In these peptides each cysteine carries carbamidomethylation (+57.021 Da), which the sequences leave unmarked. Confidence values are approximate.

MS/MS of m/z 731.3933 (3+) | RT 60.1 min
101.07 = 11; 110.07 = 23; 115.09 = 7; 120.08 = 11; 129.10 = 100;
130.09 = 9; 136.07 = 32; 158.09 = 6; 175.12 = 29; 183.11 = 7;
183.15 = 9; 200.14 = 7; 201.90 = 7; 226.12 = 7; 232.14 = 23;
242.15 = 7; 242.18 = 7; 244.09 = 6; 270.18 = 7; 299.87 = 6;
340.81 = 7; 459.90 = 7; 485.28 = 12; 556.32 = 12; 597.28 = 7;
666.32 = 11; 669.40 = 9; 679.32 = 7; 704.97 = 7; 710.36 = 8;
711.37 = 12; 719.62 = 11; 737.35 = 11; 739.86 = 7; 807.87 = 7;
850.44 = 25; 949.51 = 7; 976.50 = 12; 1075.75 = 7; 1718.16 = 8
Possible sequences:
1. IKLQDPEKYQVIATAFDGR (good, 90%)
Monoisotopic mass: 2191.1637 Da
Mass error: -2.6 ppm
Share of listed intensity explained: 34%
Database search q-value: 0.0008
From protein: Cell division protein FtsX (SCO2968, Q9L1S7)
Position in protein: 136-154
Precursor neutral mass: 2191.158 Da
Order not fixed by the main ion series: I1-K2, L3-Q10, T14-D17
Marked peaks:
mz,ion
136.07,Y immonium
175.12,y1
850.44,y8
232.14,y2
737.35,y7
120.08,F immonium
101.07,Q immonium
666.32,y6
949.51,y9
242.18,b2
158.09,y1-NH3

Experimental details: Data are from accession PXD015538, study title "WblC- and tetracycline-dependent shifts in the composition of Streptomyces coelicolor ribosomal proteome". Organism: Streptomyces coelicolor A3(2). The sample: strain: A3(2); material: 70S ribosome fraction; genotype: wild type; treatment: untreated. Protease: trypsin. The fragmentation method was HCD, and the measurements were made on Q Exactive.